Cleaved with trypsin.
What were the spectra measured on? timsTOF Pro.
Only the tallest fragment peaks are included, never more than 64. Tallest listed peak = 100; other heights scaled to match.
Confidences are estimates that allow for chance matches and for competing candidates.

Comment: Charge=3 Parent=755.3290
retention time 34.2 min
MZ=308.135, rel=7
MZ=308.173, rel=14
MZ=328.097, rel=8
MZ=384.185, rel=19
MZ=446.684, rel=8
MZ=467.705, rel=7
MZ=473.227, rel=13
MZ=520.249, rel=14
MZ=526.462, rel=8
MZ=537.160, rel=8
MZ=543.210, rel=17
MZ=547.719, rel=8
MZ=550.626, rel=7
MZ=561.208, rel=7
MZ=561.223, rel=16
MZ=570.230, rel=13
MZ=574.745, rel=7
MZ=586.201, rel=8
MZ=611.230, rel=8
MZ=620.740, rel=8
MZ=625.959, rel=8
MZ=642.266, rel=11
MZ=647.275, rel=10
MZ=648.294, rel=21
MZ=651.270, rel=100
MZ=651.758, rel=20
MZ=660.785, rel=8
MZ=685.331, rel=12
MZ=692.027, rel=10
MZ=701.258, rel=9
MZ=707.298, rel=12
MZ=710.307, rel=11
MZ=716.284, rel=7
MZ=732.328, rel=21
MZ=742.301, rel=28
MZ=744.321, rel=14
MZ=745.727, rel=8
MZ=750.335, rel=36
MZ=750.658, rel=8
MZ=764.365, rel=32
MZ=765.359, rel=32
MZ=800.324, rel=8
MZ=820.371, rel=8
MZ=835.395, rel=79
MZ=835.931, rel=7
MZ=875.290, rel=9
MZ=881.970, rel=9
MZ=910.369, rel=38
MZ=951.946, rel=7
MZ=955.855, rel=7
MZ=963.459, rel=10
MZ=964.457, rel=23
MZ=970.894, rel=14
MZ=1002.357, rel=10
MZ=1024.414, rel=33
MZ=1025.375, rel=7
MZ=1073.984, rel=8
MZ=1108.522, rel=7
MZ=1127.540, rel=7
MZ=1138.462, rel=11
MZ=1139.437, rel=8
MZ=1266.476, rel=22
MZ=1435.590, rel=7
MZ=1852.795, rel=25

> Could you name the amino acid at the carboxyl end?
K (lysine).

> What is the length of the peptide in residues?
Residues: 19.

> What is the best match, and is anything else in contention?
HGIPDETC(cam)NNYQAIDQTC(cam)K (prob. 99%)

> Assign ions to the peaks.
{"y5": 651.270, "y6": 764.365, "y7": 835.395, "y8": 963.459, "b3": 308.173, "b5": 520.249, "b7": 750.335, "b8": 910.369, "b9": 1024.414, "b10": 1138.462, "y8-H2O^2+": 473.227, "y9-H2O": 1108.522, "b7-H2O": 732.328, "b8-H2O^2+": 446.684, "b10-NH3^2+": 561.223, "b11-H2O^2+": 642.266, "b13-NH3^2+": 742.301, "b17-NH3^2+": 970.894}

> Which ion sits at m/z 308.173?
The ion at m/z 308.173 is b3, corresponding to the first 3 residues (HGI), charge 1+.

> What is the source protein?
Cathepsin Z (cathy, A0A8C7QHH4, Oncorhynchus mykiss), residues 138 to 156.

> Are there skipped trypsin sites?
No missed cleavages.

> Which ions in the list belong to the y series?
y5, y6, y7 and y8.